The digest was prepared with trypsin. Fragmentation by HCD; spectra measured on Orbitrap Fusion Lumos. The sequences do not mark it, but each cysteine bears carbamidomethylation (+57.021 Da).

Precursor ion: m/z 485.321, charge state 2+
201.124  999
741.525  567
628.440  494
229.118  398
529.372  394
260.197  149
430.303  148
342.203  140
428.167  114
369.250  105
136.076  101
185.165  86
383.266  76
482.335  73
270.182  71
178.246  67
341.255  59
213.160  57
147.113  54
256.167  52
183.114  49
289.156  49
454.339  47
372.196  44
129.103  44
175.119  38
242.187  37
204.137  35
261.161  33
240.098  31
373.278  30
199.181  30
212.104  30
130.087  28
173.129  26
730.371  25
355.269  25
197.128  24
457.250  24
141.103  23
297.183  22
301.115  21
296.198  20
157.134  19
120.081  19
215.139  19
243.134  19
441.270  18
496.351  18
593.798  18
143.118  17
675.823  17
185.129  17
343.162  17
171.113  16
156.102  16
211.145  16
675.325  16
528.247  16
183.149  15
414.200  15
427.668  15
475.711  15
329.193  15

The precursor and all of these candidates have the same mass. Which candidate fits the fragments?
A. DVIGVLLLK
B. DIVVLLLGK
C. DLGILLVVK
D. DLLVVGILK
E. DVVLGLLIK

Selected: D, DLLVVGILK.

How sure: confident, 99%
Fragment assignments: y1-H2O (129.103) | y1-NH3 (130.087) | int. GI-CO (143.118) | y1 (147.113) | int. GI (171.113) | int. LV-CO (185.165) | a2 (201.124) | int. LV (213.160) | b2 (229.118) | y2-H2O (242.187) | int. VVG (256.167) | y2 (260.197) | int. VGI (270.182) | b3 (342.203) | y3-H2O (355.269) | int. LVVG (369.250) | y3 (373.278) | int. VGIL (383.266) | y4 (430.303) | b4 (441.270) | y5 (529.372) | y6 (628.440) | y7 (741.525)